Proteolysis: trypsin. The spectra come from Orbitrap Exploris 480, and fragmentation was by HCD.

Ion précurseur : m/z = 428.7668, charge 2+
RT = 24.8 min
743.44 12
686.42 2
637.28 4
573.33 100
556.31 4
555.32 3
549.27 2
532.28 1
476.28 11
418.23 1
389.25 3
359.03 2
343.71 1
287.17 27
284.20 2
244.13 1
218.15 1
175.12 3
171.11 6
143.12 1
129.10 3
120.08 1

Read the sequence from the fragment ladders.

The precursor's neutral mass is 855.519 Da, given m/z 428.7668 and charge 2+.

We read the y series from the C-terminus, starting from water plus a proton (19.018):
y1 175.12: +156.10 = R
y3 389.25: +214.13 = a gap, perhaps L/I + T
y4 476.28: +87.03 = S
y5 573.33: +97.05 = P
y6 686.42: +113.09 = L/I
y7 743.44: +57.02 = G
Subtracting the last y ion from MH+: 113.09 = L/I

b series, N-terminal end first, starting from the mass of a proton (1.007):
b2 171.11: +170.10 = a gap, perhaps A + V, or G + L/I
b3 284.20: +113.09 = L/I

Putting the steps together: LGLPS[gap 214.13]R. This is not a full sequence. Leu and Ile weigh the same, so both are written L.

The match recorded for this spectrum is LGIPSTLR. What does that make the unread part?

TL weighs 214.132, for the gap of 214.13.
Peptide mass: 855.518 Da (calculated).

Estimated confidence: confident
Peak assignments: 573.33 [y5] | 287.17 [y5++] | 743.44 [y7] | 476.28 [y4] | 171.11 [b2] | 556.31 [y5-NH3] | 175.12 [y1] | 389.25 [y3] | 555.32 [y5-H2O] | 686.42 [y6] | 284.20 [b3] | 143.12 [a2] | 343.71 [y6++]